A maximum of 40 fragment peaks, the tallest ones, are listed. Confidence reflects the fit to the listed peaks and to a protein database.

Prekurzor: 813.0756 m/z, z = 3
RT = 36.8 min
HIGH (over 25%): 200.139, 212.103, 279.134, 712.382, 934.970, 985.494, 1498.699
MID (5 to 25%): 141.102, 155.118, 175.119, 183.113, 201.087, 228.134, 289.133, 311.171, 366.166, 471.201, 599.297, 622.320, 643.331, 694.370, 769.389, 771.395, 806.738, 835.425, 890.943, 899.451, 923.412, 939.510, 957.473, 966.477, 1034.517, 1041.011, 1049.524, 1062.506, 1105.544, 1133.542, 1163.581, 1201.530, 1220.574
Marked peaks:
mz,ion
200.14,a2
228.13,b2
279.13,y2
311.17,internal PNV
366.17,y3
471.20,internal PNVC(cam)
599.30,internal PNVC(cam)K
622.32,y5
712.38,internal PNVC(cam)KI
769.39,y6
899.45,b16-H2O^2
939.51,b8
1105.54,y19^2
1201.53,y10
1498.70,y13
Suggested sequence: NLPNVC(cam)KIPTVGSC(cam)QFK(cam)ASPY, probability 0.40
Precursor neutral mass: 2436.205 Da

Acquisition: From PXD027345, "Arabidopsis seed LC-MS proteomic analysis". The specimen is from Arabidopsis thaliana. The sample: strain: Columbia-0; material: germinating seeds; genotype: wild type; extract: total protein, chloroform/methanol precipitation, tryptic digest. Cleavage enzyme: trypsin. Mass spectrometer: Q Exactive HF. Fragmentation method: HCD.